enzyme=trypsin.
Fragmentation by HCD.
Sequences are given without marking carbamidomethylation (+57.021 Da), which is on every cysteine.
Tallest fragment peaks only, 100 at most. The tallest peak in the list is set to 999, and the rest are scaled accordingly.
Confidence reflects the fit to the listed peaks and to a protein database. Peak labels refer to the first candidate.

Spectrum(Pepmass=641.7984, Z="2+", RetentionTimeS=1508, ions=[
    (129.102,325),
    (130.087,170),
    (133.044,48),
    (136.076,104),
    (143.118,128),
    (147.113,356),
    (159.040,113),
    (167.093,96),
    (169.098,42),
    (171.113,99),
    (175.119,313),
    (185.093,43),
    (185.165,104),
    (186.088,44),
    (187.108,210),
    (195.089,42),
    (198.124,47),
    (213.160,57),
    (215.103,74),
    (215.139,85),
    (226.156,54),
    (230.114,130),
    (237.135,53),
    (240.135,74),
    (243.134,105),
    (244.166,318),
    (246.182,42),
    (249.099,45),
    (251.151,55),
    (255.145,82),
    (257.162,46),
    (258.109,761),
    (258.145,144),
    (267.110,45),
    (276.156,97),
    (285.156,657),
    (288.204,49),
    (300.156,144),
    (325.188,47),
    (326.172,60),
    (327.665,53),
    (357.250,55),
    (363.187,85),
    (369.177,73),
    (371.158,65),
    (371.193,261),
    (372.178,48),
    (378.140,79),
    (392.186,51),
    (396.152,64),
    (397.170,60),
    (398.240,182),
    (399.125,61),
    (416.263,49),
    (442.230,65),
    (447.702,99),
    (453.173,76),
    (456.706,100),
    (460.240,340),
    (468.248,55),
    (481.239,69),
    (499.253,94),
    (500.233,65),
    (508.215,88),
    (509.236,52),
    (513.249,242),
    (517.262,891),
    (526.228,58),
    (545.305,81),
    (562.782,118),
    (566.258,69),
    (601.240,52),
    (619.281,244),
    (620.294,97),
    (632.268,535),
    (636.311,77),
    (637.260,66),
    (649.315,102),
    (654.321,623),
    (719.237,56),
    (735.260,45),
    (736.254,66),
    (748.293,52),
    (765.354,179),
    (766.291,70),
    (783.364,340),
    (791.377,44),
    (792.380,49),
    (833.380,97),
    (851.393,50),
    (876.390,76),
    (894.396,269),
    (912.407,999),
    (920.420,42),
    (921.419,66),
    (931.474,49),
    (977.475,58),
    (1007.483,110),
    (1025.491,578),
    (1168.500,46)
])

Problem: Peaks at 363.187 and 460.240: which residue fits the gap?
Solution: Measured gap 97.053 versus residue mass 97.053: a match to proline (P).

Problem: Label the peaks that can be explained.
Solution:
  147.113 y1
  276.156 y2
  363.187 y3
  460.240 y4
  517.262 y5
  654.321 y6
  327.665 y6(2+)
  783.364 y7
  392.186 y7(2+)
  912.407 y8
  456.706 y8(2+)
  1025.491 y9
  513.249 y9(2+)
  562.782 y10(2+)
  159.040 b1
  258.109 b2
  371.193 b3
  500.233 b4
  920.420 b8
  129.102 y1-H2O
  130.087 y1-NH3
  258.145 y2-H2O
  442.230 y4-H2O
  499.253 y5-H2O
  636.311 y6-H2O
  765.354 y7-H2O
  894.396 y8-H2O
  447.702 y8-H2O(2+)
  1007.483 y9-H2O
  230.114 a2
  167.093 int. HG-CO
  185.093 int. PS
  185.165 int. VI-CO
  195.089 int. HG
  213.160 int. VI
  215.139 int. IE-CO
  243.134 int. IE
  249.099 int. EH-H2O
  267.110 int. EH
  371.158 int. GPSE
  372.178 int. IEE
  378.140 int. EEH-H2O
  396.152 int. EEH
  453.173 int. EEHG
  509.236 int. IEEH

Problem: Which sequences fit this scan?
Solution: [+43.0058]-DVIEEHGPSEK
Confidence in the match: 0.99
Runners-up: none found

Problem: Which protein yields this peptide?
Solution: RNA-binding protein FXR1 (FXR1, P51114), residues 568 to 578.

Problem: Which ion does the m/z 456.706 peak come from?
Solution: That's y8(2+) at m/z 456.706, in other words the last 8 residues (EEHGPSEK), charge 2+.